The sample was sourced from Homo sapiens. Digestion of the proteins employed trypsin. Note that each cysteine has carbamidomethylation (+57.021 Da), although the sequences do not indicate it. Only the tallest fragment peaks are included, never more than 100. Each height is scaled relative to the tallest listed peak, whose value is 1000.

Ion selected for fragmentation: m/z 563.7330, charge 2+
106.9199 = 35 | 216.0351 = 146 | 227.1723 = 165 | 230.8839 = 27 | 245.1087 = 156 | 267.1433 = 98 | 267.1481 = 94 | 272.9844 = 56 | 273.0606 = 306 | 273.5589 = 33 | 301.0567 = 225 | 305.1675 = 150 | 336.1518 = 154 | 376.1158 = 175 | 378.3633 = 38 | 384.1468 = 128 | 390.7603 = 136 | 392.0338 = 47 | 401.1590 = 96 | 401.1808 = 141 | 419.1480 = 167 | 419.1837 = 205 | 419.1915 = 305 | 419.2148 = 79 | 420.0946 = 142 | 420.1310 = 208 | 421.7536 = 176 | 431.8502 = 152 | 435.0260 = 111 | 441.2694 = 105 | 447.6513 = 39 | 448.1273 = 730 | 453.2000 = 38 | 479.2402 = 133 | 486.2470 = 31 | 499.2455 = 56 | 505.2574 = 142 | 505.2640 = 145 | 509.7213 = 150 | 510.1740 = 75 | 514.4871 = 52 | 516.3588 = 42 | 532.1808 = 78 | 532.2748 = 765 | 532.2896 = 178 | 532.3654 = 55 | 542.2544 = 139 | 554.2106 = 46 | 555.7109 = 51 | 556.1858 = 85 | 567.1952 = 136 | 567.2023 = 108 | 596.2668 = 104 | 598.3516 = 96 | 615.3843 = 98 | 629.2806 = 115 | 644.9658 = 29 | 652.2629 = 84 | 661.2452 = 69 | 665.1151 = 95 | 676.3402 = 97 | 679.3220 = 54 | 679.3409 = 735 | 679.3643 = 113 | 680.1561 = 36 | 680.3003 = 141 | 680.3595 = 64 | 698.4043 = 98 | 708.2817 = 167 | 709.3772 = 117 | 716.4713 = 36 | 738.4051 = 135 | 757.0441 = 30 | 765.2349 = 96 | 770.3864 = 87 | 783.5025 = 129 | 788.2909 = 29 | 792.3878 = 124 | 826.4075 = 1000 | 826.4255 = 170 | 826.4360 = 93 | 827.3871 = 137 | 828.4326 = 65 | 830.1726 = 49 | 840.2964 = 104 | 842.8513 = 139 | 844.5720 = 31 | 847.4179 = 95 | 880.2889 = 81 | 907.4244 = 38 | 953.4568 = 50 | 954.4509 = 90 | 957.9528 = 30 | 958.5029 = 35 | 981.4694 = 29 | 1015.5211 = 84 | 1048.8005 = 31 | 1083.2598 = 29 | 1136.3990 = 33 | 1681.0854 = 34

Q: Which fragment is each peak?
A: 419.1915 (y3+), 532.2748 (y4+), 679.3409 (y5+), 826.4075 (y6+), 301.0567 (b2+), 448.1273 (b3+), 708.2817 (b5+), 401.1808 (y3-H2O+), 273.0606 (a2+), 420.1310 (a3+)

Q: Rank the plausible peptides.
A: GY(ph)FFLDER
Confidence in the match: 98%
Other contenders: nothing close

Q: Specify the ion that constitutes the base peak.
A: What appears at m/z 826.4075 is y6+, namely the last 6 residues (FFLDER), charge 1+.

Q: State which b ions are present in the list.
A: b2, b3 and b5.

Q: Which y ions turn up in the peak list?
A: y3, y4, y5 and y6.